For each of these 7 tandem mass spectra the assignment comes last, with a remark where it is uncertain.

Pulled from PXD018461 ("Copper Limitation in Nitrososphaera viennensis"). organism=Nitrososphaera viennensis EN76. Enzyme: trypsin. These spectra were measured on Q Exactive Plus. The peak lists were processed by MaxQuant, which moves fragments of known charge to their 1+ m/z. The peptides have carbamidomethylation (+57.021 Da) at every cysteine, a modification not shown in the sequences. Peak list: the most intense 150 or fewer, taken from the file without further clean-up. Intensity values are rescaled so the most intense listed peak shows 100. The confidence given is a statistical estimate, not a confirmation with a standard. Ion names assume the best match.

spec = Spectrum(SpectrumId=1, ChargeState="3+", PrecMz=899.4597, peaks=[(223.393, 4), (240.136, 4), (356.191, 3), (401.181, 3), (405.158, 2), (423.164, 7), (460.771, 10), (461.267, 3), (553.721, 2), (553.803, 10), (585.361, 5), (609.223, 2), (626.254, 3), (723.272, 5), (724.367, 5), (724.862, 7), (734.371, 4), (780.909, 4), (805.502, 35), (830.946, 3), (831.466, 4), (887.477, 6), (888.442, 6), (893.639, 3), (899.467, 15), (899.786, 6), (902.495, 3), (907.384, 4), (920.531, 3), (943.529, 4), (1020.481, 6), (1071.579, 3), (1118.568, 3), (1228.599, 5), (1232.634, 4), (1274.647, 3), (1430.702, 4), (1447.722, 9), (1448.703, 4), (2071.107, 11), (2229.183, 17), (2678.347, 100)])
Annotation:
y6 805.502
y20 2229.183
prec+++ 899.467
y18 2071.107
y7++ 460.771
y9++ 553.803
y12 1447.722
y12++ M+1 724.862
b10-NH3 1020.481
b7-NH3 723.272
y12++ 724.367
y13++ 780.909
b9-NH3 907.384
y12-NH3 1430.702
y16++ 943.529
b12-NH3 1232.634
y19++ 1071.579
b11-H2O 1118.568
b6 626.254
y7 920.531
b6-NH3 609.223
Proposed sequence: QSDHSANALLVIPEDADDLFTLRR (confidence 0.90)
Chemical formula: C116H186N34O40
Theoretical neutral mass: 2695.3566 Da
Matched intensity: 48%
Bonds covered: 9 of 23
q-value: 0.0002
Protein match: Protein pelota homolog (pelA, A0A060HN38)
Organism: Nitrososphaera viennensis

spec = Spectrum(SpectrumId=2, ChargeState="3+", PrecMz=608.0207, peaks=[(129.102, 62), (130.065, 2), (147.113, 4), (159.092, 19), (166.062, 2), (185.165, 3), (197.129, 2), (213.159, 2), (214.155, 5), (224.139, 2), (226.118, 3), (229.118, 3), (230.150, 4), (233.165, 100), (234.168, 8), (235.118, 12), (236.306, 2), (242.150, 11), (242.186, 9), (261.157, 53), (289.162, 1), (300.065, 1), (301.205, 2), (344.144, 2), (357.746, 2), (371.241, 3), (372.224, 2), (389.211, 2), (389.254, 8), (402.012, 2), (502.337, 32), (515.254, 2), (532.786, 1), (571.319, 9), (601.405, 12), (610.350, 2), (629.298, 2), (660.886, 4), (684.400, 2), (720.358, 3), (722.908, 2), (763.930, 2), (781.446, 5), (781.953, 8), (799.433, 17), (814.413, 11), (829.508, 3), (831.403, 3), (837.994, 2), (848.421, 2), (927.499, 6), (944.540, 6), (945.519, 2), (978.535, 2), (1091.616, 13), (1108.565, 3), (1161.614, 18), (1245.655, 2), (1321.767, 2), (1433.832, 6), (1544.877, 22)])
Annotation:
a2 233.165
y1-H2O 129.102
b2 261.157
y4 502.337
b13-NH3 1544.877
y9 1091.616
y5 601.405
int LQ 242.150
int LK 242.186
b13++ M+1 781.953
a2 M+1 234.168
y3 389.254
b12 1433.832
y8 944.540
y8-NH3 927.499
int LQ-CO 214.155
b13++ 781.446
int TK 230.150
y11++ 660.886
y1 147.113
int LV-CO 185.165
b9 1108.565
y7 829.508
int DL 229.118
y3-H2O 371.241
y10++ 610.350
y3-NH3 372.224
int LV 213.159
b3 389.211
y14++ 837.994
int DDL 344.144
y6++ 357.746
y5++ 301.205
Proposed sequence: FLQLTKFDDLVLKNK (confidence 0.99)
Chemical formula: C86H140N20O23
Theoretical neutral mass: 1821.0400 Da
Matched intensity: 76%
Bonds covered: 14 of 14
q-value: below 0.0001
Protein match: Thiamine thiazole synthase (thi4, A0A060HED3)
Organism: Nitrososphaera viennensis

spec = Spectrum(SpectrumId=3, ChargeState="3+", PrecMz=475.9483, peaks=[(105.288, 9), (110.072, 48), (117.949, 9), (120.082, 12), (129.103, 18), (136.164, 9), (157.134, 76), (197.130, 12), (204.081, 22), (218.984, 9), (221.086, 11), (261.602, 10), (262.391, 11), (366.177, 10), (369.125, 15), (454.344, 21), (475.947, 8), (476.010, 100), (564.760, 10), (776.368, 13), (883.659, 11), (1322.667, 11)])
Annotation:
b4 454.344
y1-H2O 129.103
y8 776.368
prec+++ 475.947
Proposed sequence: KILVPVDGSPVSSK (confidence 0.60)

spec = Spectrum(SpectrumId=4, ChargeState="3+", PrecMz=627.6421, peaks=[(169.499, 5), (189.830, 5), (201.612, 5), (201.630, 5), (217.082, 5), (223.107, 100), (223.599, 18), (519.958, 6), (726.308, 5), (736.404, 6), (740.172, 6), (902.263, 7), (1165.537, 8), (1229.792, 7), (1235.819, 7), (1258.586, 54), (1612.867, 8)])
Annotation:
y2 223.107
b11 1258.586
a2 217.082
Proposed sequence: DEKKEEEALEGLSSLFG (confidence 0.60)

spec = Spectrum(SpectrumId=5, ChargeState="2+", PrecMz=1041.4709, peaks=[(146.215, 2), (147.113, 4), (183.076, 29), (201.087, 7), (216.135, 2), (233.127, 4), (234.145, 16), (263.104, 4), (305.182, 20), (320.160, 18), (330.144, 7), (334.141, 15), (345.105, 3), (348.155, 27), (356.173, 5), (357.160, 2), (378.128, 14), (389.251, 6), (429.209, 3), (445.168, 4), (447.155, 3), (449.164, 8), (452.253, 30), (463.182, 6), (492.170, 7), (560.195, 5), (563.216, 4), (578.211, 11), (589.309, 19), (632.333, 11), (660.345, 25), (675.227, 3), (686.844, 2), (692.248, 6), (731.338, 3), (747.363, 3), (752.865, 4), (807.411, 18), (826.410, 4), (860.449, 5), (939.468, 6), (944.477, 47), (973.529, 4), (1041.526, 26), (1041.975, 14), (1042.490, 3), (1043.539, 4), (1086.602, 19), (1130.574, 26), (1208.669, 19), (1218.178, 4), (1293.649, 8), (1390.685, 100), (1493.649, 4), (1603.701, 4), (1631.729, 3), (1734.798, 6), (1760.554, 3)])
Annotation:
y12 1390.685
y8 944.477
y4 452.253
b2-H2O 183.076
b3 348.155
y10 1130.574
y6 660.345
y3 305.182
y5 589.309
a3 320.160
y7 807.411
y2 234.145
int AFD 334.141
int FDD 378.128
b5 578.211
int AFDD 449.164
y11 1293.649
b2 201.087
int FDDN 492.170
b3-H2O 330.144
b6 692.248
b4 463.182
y15 1734.798
int HFA 356.173
b5-H2O 560.195
b13 1493.649
b4-H2O 445.168
y1 147.113
int FD 263.104
y13++ 752.865
y9 1043.539
int DDN 345.105
b6-NH3 675.227
y2-H2O 216.135
y12-H2O++ 686.844
Proposed sequence: (+42.01)-SAFDDNPYSVHFAHFASK (confidence 0.99)
Chemical formula: C96H128N24O29
Theoretical neutral mass: 2080.9279 Da
Matched intensity: 77%
Bonds covered: 16 of 17
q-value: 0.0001
Protein match: Uncharacterized protein (NVIE_011170, A0A060HQ92)
Organism: Nitrososphaera viennensis

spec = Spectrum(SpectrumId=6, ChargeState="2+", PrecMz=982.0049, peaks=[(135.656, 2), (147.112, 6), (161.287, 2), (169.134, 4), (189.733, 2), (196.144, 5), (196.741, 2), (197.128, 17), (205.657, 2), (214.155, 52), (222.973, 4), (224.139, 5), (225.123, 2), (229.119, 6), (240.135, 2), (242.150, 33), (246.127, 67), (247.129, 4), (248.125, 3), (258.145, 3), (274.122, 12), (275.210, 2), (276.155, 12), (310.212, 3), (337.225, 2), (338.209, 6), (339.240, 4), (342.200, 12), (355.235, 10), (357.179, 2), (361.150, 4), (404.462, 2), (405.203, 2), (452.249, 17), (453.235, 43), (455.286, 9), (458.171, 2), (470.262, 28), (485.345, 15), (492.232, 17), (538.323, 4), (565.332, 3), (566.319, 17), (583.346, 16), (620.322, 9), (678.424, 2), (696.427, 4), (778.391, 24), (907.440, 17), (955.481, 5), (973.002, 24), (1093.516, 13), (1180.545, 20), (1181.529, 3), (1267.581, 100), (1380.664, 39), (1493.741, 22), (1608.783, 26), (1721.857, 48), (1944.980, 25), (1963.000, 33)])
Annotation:
y11 1267.581
a2 214.155
y15 1721.857
b4-NH3 453.235
y12 1380.664
prec 1963.000
b2 242.150
b4 470.262
y14 1608.783
y7 778.391
prec-H2O++ 973.002
y13 1493.741
y10 1180.545
b5-NH3 566.319
y8 907.440
y4 492.232
b4-H2O 452.249
b5 583.346
y9 1093.516
int ILD 342.200
y2 276.155
b3 355.235
y5 620.322
int ILDL 455.286
y1 147.112
int LD 229.119
b3-NH3 338.209
b2-H2O 224.139
int SSW 361.150
b6 696.427
b5-H2O 565.332
y2-H2O 258.145
b2-NH3 225.123
b6-H2O 678.424
b3-H2O 337.225
y3 405.203
Proposed sequence: QILDLLSSWEGTKSEEK (confidence 0.99)
Chemical formula: C86H139N21O31
Theoretical neutral mass: 1961.9946 Da
Matched intensity: 78%
Bonds covered: 14 of 16
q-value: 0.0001
Protein match: Uncharacterized protein (NVIE_001700, A0A060HFI7)
Organism: Nitrososphaera viennensis

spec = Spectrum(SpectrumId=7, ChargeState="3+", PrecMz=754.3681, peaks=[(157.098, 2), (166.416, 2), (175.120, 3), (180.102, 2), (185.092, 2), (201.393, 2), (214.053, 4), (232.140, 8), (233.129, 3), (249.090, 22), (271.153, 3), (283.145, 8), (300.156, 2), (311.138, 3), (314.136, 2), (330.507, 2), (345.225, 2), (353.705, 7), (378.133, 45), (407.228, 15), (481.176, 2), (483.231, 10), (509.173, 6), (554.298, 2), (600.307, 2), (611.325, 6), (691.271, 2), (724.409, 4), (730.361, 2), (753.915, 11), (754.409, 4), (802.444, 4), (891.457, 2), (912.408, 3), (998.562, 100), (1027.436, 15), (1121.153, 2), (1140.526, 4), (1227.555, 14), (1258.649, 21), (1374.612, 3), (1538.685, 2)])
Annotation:
y3 407.228
y8 1027.436
y10 1227.555
b4 483.231
b6-H2O++ 353.705
b5 611.325
y9 1140.526
b6 724.409
y7 912.408
y11 1374.612
b2 271.153
y4 554.298
Proposed sequence: RNPDKIYFSIDDENFPYK (confidence 0.99)
Chemical formula: C104H149N25O32
Theoretical neutral mass: 2260.0800 Da
Matched intensity: 24%
Bonds covered: 11 of 17
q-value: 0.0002
Protein match: Putative Pyridoxamine 5'-phosphate oxidase (NVIE_028830, A0A060HNV4)
Organism: Nitrososphaera viennensis